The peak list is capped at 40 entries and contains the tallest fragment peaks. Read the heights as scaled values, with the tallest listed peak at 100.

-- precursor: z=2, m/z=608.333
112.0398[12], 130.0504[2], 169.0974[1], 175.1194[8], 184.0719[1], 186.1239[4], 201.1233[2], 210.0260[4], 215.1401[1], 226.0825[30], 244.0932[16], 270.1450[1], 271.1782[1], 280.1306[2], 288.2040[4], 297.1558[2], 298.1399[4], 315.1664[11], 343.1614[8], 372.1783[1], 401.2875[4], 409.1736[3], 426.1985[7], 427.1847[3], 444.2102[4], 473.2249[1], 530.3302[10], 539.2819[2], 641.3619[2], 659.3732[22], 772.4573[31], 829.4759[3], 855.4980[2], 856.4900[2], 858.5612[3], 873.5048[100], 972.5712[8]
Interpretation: [Acetyl]-SNVTLEELLR (0.99)
Chemical formula: C52H90N14O19
Calculated mass: 1214.6507 Da
Explained intensity: 87%
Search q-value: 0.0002
Residues whose order the peaks leave open: none
Peak labels:
112.0398[12] "?", 130.0504[2] "b1", 169.0974[1] "?", 175.1194[8] "y1", 184.0719[1] "?", 186.1239[4] "?", 201.1233[2] "VT internal", 210.0260[4] "?", 215.1401[1] "TL internal", 226.0825[30] "b2-H2O", 244.0932[16] "b2", 270.1450[1] "?", 271.1782[1] "y2-NH3", 280.1306[2] "?", 288.2040[4] "y2", 297.1558[2] "?", 298.1399[4] "?", 315.1664[11] "a3", 343.1614[8] "b3", 372.1783[1] "LEE internal", 401.2875[4] "y3", 409.1736[3] "?", 426.1985[7] "b4-H2O", 427.1847[3] "b4-NH3", 444.2102[4] "b4", 473.2249[1] "TLEE internal", 530.3302[10] "y4", 539.2819[2] "b5-H2O", 641.3619[2] "y5-H2O", 659.3732[22] "y5", 772.4573[31] "y6", 829.4759[3] "?", 855.4980[2] "y7-H2O", 856.4900[2] "?", 858.5612[3] "?", 873.5048[100] "y7", 972.5712[8] "y8"

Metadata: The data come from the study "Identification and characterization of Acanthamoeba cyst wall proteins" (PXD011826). The sample material stems from Acanthamoeba castellanii str. Neff. Experimental condition: strain: Neff; material: purified mature cyst walls. The peptides result from digestion with trypsin.